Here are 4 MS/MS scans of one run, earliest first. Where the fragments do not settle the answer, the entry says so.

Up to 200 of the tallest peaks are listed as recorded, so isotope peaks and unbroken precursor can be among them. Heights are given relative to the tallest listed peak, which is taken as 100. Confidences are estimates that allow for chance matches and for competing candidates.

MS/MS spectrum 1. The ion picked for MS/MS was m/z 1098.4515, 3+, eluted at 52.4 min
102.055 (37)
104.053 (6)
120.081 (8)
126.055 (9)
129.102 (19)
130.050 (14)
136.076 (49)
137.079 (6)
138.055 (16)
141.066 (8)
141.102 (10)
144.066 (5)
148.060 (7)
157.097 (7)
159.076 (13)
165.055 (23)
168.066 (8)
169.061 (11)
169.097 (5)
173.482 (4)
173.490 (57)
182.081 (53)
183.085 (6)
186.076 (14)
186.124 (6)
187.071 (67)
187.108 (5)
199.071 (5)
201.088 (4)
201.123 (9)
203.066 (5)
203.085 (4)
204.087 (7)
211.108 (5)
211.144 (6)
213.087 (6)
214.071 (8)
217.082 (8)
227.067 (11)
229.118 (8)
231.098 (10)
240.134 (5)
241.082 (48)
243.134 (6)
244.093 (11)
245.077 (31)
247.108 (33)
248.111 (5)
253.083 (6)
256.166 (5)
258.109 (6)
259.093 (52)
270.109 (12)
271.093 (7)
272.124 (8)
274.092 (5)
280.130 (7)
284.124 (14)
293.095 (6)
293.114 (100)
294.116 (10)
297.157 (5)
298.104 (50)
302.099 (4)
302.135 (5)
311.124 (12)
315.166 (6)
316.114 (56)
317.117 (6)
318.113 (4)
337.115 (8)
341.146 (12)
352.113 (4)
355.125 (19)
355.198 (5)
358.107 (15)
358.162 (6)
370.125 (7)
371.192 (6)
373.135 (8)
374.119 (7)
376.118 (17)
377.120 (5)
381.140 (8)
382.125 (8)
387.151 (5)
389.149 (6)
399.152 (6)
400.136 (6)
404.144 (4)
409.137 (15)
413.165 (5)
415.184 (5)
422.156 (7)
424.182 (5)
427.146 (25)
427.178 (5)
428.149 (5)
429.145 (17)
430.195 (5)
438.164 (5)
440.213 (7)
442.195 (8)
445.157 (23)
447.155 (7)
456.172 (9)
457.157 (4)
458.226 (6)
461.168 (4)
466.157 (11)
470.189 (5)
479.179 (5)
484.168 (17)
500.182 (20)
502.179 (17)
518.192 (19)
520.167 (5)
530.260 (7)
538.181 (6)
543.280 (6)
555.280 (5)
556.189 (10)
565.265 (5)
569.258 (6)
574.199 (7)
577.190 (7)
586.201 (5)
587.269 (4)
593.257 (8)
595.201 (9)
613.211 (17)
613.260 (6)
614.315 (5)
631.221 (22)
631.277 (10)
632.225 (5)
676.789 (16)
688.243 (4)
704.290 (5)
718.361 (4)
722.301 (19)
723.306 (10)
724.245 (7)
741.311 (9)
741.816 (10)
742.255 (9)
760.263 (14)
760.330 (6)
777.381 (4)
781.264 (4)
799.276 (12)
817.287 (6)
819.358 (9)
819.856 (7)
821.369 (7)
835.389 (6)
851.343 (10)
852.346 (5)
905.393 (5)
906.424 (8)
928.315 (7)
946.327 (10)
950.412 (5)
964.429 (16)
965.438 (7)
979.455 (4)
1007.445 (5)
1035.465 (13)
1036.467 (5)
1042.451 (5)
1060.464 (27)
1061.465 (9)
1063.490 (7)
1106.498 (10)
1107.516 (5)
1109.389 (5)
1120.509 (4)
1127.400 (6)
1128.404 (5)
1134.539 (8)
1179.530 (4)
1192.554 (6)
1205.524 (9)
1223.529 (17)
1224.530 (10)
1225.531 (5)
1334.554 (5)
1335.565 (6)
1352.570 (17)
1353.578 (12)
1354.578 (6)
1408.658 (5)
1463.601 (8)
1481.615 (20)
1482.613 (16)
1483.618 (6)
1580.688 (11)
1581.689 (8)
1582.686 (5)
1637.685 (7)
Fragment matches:
a1+	102.055
M immonium	104.053
Y immonium	136.076
Y immonium iso1	137.079
y1+	182.081
y1+ iso1	183.085
a2+	217.082
b2-H2O+	227.067
internal-GEG	244.093
b2+	245.077
internal-AAL	256.166
internal-GVD	272.124
internal-VDS-H2O	284.124
y2-H2O+	293.114
y2-H2O+ iso1	294.116
internal-EGE-H2O	298.104
internal-VDS	302.135
y2+	311.124
internal-EGE	316.114
internal-EGE iso1	317.117
internal-DMA	318.113
b3-H2O+	358.107
internal-EEV	358.162
internal-VGVD	371.192
internal-EGEG	373.135
b3+	376.118
b3+ iso1	377.120
internal-DMAA	389.149
internal-EEVG	415.184
y3-H2O+	422.156
b4-H2O+	429.145
internal-EK(+57.02)D	430.195
internal-EGEE	445.157
b4+	447.155
y4-H2O+	479.179
b5-H2O+	500.182
b5+	518.192
internal-LEK(+57.02)D	543.280
internal-EK(+57.02)DY	593.257
b6+	631.277
b11++	676.789
b12++	741.311
b12++ iso1	741.816
b14++	819.358
b14++ iso1	819.856
b9-H2O+	1042.451
b9+	1060.464
b9+ iso1	1061.465
y10-H2O+	1109.389
y10+	1127.400
y10+ iso1	1128.404
b22++	1205.524
b10+	1223.529
b10+ iso1	1224.530
b10+ iso2	1225.531
b24++	1334.554
b11+	1352.570
b11+ iso1	1353.578
b11+ iso2	1354.578
b12-H2O+	1463.601
b12+	1481.615
b12+ iso1	1482.613
b12+ iso2	1483.618
b13+	1580.688
b13+ iso1	1581.689
b13+ iso2	1582.686
Sequence: EDMAALEK(+57.02)DYEEVGVDSVEGEGEEEGEEY (0.55); else EDMAALE(+57.02)KDYEEVGVDSVEGEGEEEGEEY (0.10); else EDMAALEKD(+57.02)YEEVGVDSVEGEGEEEGEEY (0.10); else none of these (0.25)
Observed mass: 3292.333 Da

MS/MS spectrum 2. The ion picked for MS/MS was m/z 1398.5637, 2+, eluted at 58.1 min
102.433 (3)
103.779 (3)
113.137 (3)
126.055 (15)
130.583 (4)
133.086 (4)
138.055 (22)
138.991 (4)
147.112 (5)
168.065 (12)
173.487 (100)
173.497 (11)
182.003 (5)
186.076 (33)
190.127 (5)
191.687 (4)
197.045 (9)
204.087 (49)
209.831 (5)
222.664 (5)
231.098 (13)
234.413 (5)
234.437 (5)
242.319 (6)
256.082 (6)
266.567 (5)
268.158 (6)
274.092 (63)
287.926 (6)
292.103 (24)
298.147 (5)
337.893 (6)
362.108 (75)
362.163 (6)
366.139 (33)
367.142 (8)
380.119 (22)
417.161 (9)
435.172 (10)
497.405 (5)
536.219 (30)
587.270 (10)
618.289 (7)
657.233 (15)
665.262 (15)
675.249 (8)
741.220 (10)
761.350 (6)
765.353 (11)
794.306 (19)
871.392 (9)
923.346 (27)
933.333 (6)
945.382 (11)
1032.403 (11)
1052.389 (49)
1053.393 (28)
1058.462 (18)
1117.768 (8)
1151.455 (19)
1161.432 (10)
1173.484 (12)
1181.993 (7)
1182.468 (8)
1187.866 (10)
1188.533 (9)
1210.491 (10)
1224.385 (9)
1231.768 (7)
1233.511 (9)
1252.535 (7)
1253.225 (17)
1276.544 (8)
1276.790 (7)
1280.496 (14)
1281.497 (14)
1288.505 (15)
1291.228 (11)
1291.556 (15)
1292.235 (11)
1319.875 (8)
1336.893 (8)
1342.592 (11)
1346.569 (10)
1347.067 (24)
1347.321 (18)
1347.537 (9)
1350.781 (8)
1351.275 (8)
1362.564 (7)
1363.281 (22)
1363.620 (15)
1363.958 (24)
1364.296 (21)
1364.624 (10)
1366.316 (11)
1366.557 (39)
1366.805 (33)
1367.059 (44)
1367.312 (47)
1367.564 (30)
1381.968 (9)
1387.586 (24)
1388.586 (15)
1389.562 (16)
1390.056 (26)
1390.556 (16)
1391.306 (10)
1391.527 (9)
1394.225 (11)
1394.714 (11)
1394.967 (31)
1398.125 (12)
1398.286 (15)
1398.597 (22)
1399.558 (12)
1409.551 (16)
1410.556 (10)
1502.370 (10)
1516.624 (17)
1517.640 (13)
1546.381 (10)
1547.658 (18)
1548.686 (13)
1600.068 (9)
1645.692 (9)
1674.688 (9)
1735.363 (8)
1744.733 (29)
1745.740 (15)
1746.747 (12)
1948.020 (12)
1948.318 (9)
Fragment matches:
y2-H2O+	231.098
y4-H2O+	417.161
y4+	435.172
y5+	536.219
b5+	587.270
y6+	665.262
y7+	794.306
y8+	923.346
b8+	945.382
y9+	1052.389
y9+ iso1	1053.393
b9+	1058.462
y10+	1151.455
b10+	1173.484
y11+	1280.496
y11+ iso1	1281.497
b11+	1288.505
b12+	1387.586
b12+ iso1	1388.586
precursor-H2O++	1389.562
precursor-H2O++ iso1	1390.056
precursor-H2O++ iso2	1390.556
y12-H2O+	1391.527
y12+	1409.551
y12+ iso1	1410.556
b13+	1516.624
b13+ iso1	1517.640
b14+	1645.692
b15+	1744.733
b15+ iso1	1745.740
b15+ iso2	1746.747
Sequence: EQSELDQDLDDVEEVEEEETGEET (0.99)
Taxon: Homo sapiens | Observed mass: 2795.113 Da | Residues the ladder does not order: E1-L5, D6-D8, G21-T24

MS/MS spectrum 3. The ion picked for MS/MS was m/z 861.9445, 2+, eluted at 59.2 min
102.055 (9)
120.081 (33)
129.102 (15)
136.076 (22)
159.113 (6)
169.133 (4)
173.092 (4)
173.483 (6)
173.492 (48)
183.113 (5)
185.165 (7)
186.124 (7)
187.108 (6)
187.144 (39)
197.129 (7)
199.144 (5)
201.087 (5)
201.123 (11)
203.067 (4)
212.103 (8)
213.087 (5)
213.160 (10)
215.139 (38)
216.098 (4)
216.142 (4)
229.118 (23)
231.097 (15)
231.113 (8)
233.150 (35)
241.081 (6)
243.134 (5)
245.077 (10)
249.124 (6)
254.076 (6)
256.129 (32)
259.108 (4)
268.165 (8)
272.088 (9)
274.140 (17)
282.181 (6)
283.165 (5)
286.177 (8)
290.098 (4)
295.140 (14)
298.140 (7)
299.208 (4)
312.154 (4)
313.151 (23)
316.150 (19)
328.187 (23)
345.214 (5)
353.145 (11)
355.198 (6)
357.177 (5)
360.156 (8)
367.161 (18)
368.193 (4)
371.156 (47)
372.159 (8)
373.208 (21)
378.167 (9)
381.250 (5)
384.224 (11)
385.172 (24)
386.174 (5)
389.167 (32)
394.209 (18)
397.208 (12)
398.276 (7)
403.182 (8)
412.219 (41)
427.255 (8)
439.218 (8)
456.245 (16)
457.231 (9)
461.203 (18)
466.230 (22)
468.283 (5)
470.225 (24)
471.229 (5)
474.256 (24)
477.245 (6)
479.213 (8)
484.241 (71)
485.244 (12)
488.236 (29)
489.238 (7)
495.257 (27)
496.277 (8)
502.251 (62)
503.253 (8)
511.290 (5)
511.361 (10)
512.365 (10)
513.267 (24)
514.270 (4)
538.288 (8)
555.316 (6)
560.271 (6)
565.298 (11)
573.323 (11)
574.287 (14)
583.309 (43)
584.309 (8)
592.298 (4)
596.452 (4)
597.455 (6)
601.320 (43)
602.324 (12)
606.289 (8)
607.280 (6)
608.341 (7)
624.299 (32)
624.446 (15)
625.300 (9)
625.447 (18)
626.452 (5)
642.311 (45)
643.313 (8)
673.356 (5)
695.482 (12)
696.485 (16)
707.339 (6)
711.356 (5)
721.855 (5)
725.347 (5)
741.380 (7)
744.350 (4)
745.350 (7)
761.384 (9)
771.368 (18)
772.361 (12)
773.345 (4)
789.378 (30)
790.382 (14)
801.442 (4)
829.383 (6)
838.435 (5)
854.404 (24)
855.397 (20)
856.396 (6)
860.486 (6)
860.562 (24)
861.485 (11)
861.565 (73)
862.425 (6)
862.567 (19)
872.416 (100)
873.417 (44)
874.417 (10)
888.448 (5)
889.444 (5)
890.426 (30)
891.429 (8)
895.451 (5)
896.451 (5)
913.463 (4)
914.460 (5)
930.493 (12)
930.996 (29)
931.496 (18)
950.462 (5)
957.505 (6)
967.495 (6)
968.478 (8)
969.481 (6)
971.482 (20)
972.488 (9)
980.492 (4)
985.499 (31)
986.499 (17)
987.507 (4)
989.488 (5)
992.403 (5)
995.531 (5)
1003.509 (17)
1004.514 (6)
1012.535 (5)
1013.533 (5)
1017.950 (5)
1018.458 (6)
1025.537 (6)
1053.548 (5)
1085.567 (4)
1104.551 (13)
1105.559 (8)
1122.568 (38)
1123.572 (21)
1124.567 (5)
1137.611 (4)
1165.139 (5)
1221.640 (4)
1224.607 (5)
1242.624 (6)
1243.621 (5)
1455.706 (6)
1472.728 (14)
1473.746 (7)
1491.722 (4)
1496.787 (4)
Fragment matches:
y1-H2O+	102.055
F immonium	120.081
a2+	201.123
y2-H2O+	215.139
y2-H2O+ iso1	216.142
b2+	229.118
y2+	233.150
internal-SSV-H2O	256.129
internal-SVV-H2O	268.165
internal-DSS-H2O	272.088
internal-SSV	274.140
internal-SVV	286.177
internal-DSS	290.098
internal-PNT-H2O	295.140
b3-H2O+	298.140
internal-PNT	313.151
b3+	316.150
internal-TEF-H2O	360.156
internal-SSVV	373.208
internal-TEF	378.167
b4-H2O+	385.172
b4-H2O+ iso1	386.174
internal-DSSV	389.167
b4+	403.182
internal-VPNT	412.219
a5+	474.256
internal-TEFT	479.213
b5-H2O+	484.241
b5-H2O+ iso1	485.244
b5+	502.251
b5+ iso1	503.253
internal-PNTVT	513.267
internal-PNTVT iso1	514.270
a6+	573.323
b6-H2O+	583.309
b6-H2O+ iso1	584.309
y5-H2O+	592.298
b6+	601.320
b6+ iso1	602.324
internal-PNTVTE	642.311
internal-PNTVTE iso1	643.313
y6+	711.356
b9-H2O+	895.451
b9-H2O+ iso1	896.451
b9+	913.463
b9+ iso1	914.460
b10+	1012.535
b10+ iso1	1013.533
y10-H2O+	1104.551
y10-H2O+ iso1	1105.559
y10+	1122.568
y10+ iso1	1123.572
y10+ iso2	1124.567
y11+	1221.640
b12-H2O+	1224.607
b12+	1242.624
b12+ iso1	1243.621
b14-H2O+	1472.728
Sequence: LDSSVVPNTVTEFTIT (0.90)
Taxon: Homo sapiens | Observed mass: 1721.874 Da | Residues the ladder does not order: L1-D2, P7-T9, T11-E12, F13-T14, I15-T16

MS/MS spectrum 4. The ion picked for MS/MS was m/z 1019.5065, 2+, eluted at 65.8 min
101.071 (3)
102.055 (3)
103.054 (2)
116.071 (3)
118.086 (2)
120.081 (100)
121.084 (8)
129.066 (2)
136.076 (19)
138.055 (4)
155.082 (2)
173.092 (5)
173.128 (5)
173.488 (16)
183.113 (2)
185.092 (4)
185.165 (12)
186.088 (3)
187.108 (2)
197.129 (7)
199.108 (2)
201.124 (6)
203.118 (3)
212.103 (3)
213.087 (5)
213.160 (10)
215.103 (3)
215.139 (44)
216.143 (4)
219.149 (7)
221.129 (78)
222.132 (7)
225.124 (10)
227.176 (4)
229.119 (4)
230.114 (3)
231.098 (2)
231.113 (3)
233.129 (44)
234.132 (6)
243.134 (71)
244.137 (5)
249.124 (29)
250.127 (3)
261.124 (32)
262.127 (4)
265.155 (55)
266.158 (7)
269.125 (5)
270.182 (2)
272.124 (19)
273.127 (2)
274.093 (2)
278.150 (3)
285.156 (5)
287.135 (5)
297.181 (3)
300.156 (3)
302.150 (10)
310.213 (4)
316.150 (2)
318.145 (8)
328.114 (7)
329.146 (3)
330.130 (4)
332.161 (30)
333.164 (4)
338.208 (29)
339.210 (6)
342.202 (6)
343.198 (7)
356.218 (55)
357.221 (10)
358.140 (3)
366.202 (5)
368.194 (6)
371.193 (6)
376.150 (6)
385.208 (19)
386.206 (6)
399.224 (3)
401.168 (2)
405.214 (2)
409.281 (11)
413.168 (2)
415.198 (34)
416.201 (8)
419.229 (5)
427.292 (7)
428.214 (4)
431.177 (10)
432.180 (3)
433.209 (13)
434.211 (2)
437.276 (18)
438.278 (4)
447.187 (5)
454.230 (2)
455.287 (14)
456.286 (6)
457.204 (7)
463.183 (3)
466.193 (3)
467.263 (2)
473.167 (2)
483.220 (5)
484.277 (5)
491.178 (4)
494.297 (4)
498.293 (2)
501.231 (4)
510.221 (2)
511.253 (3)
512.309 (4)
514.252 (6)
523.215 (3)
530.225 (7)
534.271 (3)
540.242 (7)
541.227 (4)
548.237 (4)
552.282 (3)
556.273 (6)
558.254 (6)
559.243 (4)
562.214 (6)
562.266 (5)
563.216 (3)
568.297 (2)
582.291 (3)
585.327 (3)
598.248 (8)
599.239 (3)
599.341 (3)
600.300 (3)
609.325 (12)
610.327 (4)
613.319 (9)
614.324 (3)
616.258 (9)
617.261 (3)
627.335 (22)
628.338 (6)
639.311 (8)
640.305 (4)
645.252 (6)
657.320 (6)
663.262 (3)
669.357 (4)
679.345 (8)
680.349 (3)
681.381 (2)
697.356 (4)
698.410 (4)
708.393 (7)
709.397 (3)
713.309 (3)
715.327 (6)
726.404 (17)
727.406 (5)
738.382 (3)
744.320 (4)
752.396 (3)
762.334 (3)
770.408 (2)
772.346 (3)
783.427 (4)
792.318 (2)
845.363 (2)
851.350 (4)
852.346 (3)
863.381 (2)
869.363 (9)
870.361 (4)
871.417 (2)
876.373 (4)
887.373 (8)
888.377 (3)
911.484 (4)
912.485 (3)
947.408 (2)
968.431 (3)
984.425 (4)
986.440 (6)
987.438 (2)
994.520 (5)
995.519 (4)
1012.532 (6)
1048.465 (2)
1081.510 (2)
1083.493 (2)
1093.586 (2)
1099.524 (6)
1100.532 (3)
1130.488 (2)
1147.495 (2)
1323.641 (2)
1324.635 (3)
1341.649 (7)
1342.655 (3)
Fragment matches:
Q immonium	101.071
a1+	102.055
y1+	118.086
F immonium	120.081
F immonium iso1	121.084
Y immonium	136.076
internal-AT-H2O	155.082
internal-AT	173.092
internal-TV-CO	173.128
internal-TV-H2O	183.113
internal-DP-CO	185.092
internal-LV-CO	185.165
internal-GQ	186.088
internal-DV-CO	187.108
internal-TV	201.124
internal-QT-H2O	212.103
internal-DP	213.087
internal-LV	213.160
internal-DV	215.103
a2+	215.139
a2+ iso1	216.143
internal-TF-CO	221.129
internal-TF-CO iso1	222.132
b2-H2O+	225.124
internal-IL	227.176
internal-QT	230.114
internal-TF-H2O	231.113
internal-PY-CO	233.129
internal-PY-CO iso1	234.132
b2+	243.134
b2+ iso1	244.137
internal-TF	249.124
internal-TF iso1	250.127
internal-PY	261.124
internal-PY iso1	262.127
y2+	265.155
y2+ iso1	266.158
internal-GQT-H2O	269.125
internal-LVG	270.182
internal-VGD	272.124
internal-VGD iso1	273.127
internal-VGQ	285.156
internal-GQT	287.135
internal-TVD	316.150
internal-DDP	328.114
internal-GDVG	329.146
internal-VDD	330.130
internal-PYA	332.161
internal-PYA iso1	333.164
b3-H2O+	338.208
b3-H2O+ iso1	339.210
b3+	356.218
b3+ iso1	357.221
y3+	366.202
internal-VGDV	371.193
internal-DPY	376.150
internal-LVGD	385.208
internal-VGQT	386.206
y4-H2O+	419.229
a4+	427.292
internal-TVDD	431.177
internal-TVDD iso1	432.180
internal-PYAT	433.209
internal-PYAT iso1	434.211
b4-H2O+	437.276
b4-H2O+ iso1	438.278
internal-DPYA	447.187
b4+	455.287
b4+ iso1	456.286
internal-DDPY	491.178
b5-H2O+	494.297
b5+	512.309
y5-H2O+	582.291
a6+	599.341
y5+	600.300
b6-H2O+	609.325
b6-H2O+ iso1	610.327
b6+	627.335
b6+ iso1	628.338
y6-H2O+	679.345
y6-H2O+ iso1	680.349
y6+	697.356
a7+	698.410
b7-H2O+	708.393
b7-H2O+ iso1	709.397
b7+	726.404
b7+ iso1	727.406
b8+	783.427
b9+	911.484
b9+ iso1	912.485
b10-H2O+	994.520
b10-H2O+ iso1	995.519
b10+	1012.532
b11-H2O+	1093.586
b13-H2O+	1323.641
b13-NH3+	1324.635
b13+	1341.649
b13+ iso1	1342.655
Sequence: EILVGDVGQTVDDPYATFV (0.99)
Taxon: Homo sapiens | Observed mass: 2036.998 Da | Residues the ladder does not order: E1-I2, V11-D13, Y15-A16

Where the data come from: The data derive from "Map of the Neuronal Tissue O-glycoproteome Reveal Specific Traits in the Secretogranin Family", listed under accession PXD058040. The origin of the sample is Homo sapiens. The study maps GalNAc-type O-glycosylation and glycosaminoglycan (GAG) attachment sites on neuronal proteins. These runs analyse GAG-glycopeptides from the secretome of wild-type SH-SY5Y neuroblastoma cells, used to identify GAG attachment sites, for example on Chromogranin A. Recorded for this sample: strain: SH-SY5Y; material: conditioned culture medium (secretome); genotype: wild type; medium: serum-free RPMI. enzyme=trypsin. Instrument: Orbitrap Fusion (fragmentation by HCD).